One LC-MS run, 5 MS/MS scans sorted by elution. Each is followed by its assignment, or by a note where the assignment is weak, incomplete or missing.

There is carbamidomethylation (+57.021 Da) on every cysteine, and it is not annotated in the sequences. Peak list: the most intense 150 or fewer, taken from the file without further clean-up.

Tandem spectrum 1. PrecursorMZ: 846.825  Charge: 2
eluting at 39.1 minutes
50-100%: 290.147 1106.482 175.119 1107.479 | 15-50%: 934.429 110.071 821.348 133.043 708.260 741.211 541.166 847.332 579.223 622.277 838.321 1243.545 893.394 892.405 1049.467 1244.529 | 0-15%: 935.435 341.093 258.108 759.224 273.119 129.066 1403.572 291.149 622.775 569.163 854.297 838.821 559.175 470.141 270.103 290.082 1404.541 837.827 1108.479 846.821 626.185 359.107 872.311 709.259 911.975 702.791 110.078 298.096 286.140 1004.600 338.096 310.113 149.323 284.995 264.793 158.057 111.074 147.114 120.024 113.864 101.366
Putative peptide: no reliable match

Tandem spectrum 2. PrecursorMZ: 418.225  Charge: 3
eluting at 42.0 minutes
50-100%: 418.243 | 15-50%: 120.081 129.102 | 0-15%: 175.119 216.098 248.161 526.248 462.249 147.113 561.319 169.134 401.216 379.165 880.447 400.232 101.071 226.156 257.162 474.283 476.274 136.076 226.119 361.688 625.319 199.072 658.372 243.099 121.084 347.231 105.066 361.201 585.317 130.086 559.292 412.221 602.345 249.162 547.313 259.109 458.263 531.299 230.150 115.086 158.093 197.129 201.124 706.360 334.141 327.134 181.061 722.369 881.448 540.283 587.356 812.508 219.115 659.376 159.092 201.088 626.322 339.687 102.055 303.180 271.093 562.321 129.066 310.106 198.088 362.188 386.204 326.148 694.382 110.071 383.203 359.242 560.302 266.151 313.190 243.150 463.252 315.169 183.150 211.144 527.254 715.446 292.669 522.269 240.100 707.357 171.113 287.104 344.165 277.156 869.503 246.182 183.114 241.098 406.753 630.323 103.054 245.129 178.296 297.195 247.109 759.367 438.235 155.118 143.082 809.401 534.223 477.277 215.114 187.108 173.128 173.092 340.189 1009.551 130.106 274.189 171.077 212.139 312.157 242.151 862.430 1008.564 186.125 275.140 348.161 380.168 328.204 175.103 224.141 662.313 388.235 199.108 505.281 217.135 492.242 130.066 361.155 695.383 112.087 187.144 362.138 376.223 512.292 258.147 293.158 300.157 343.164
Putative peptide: FPKADFAEVTK - 99%
Mods: none; Calculated monoisotopic mass: 1251.6499 Da; Explained intensity: 28%
Fragment matches:
102.06,immonium E
120.08,immonium F
121.08,immonium F isotope
129.10,y(1)-H2O
130.09,y(1)-NH3
130.11,y(1)-H2O isotope
147.11,y(1)
217.14,a(2)
230.15,y(2)-H2O
245.13,b(2)
248.16,y(2)
297.20,int(PKA)
300.16,int(AEV)
315.17,int(KAD)
334.14,int(ADF)
347.23,y(3)
412.22,parent-H2O 3+
458.26,y(4)-H2O
476.27,y(4)
477.28,y(4) isotope
531.30,a(5)
547.31,y(5)
559.29,b(5)
694.38,y(6)
695.38,y(6) isotope
706.36,b(6)
707.36,b(6) isotope
809.40,y(7)
862.43,y(8)-H2O
880.45,y(8)
881.45,y(8) isotope
Another precursor seems to contribute: AGKEPGLQIWR (3+, m/z 418.90): b(2) 129.07, y(1) 175.12, b(3) 257.16, y(2) 361.20, b(4) 386.20, y(3) 474.28, b(6) 540.28, y(4) 602.35, y(7) 869.50

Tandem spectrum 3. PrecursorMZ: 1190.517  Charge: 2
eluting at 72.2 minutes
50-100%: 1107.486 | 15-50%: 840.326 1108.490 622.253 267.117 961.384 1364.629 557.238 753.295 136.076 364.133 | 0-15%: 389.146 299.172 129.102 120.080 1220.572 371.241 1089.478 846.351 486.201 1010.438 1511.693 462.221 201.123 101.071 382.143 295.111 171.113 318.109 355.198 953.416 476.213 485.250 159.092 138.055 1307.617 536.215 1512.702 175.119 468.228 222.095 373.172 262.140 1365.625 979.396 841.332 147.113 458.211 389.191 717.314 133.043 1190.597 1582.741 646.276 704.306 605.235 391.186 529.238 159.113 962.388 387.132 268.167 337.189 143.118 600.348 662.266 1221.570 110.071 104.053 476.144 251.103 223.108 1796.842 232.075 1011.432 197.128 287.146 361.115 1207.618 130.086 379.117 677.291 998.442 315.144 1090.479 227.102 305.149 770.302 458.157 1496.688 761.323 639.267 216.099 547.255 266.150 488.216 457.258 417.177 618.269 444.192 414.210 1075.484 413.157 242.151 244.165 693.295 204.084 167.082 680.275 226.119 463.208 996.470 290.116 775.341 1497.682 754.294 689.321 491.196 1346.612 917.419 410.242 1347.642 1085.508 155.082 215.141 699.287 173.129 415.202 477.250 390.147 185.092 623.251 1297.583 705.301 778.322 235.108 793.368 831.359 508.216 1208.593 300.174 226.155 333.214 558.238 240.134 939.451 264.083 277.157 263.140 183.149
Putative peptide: no confident match

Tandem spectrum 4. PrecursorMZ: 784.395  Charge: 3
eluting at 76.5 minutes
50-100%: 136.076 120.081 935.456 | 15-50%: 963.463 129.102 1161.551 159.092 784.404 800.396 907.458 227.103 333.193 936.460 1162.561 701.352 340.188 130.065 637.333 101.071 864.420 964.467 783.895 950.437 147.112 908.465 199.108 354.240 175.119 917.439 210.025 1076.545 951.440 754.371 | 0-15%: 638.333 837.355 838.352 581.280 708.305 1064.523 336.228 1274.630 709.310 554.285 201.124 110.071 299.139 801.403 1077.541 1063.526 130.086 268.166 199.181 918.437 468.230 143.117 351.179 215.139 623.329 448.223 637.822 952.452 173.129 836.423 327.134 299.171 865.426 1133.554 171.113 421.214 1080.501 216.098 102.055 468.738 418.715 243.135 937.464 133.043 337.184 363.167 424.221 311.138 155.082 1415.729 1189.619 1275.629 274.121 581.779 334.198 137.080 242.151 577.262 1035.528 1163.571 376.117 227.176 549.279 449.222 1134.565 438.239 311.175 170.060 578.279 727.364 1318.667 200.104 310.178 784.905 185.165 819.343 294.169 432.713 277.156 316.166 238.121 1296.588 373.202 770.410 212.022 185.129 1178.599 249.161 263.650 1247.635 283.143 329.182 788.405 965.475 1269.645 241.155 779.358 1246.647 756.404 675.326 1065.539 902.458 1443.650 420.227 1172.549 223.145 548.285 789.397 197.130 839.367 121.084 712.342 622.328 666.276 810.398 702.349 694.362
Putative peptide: unassigned

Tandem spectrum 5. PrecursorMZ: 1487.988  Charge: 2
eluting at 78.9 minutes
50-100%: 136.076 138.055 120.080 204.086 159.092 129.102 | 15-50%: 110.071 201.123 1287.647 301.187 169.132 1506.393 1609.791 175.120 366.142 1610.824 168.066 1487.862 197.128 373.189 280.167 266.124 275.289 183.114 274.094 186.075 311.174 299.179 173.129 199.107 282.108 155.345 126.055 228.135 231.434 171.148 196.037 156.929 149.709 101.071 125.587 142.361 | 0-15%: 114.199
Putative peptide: not identified

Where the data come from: Species sampled: Zalophus californianus. Digestion of the proteins employed trypsin. The experiment used Orbitrap Fusion Lumos as its mass spectrometer.